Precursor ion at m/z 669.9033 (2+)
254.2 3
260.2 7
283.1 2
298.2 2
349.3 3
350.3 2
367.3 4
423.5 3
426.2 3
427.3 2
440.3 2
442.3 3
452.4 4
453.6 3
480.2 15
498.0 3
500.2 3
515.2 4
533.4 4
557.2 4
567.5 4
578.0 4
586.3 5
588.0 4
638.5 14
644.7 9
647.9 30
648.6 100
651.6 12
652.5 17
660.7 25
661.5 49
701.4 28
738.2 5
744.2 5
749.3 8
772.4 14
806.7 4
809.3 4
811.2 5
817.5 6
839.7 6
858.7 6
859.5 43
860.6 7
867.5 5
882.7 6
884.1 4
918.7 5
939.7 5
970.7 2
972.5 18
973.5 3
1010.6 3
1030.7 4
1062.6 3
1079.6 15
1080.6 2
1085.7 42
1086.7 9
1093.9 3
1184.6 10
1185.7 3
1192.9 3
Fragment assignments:
| m/z | ion |
|---|---|
| 260.2 | y2 |
| 533.4 | y5 |
| 701.4 | y7 |
| 772.4 | y8 |
| 859.5 | y9 |
| 972.5 | y10 |
| 1085.7 | y11 |
| 1184.6 | y12 |
| 254.2 | b2 |
| 367.3 | b3 |
| 480.2 | b4 |
| 567.5 | b5 |
| 638.5 | b6 |
| 1079.6 | b11 |
| 515.2 | y5-H2O |
| 586.3 | y6-H2O |
| 349.3 | b3-H2O |
| 1062.6 | b11-NH3 |
| 452.4 | a4 |
| 660.7 | precursor-H2O++ |
| 860.6 | y9 iso1 |
| 973.5 | y10 iso1 |
| 1080.6 | b11 iso1 |
| 1086.7 | y11 iso1 |
| 1185.7 | y12 iso1 |
Putative peptide: [+26.0157]-KVLISAPATGDLK
P(correct): 0.85
Modified residues: an acetaldehyde adduct on the N-terminus
Theoretical neutral mass: 1337.7919 Da
Share of listed intensity explained: 46%
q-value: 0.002
Stretches of unproven order: P7-A8, T9-D11, L12-K13

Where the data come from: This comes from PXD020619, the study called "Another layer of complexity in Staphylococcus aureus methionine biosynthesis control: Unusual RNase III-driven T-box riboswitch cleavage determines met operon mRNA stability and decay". The biological source of the sample is Staphylococcus aureus subsp. aureus str. Newman. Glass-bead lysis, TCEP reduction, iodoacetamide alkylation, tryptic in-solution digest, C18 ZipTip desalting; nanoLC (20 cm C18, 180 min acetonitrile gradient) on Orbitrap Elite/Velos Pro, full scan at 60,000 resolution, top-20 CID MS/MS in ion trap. Sample conditions: strain: Newman; material: cells; medium: chemically defined medium without methionine; treatment: methionine addition after methionine deprivation; dose: 10 mM methionine. Proteolysis: trypsin. Expect fragment mass errors of up to 0.5 m/z.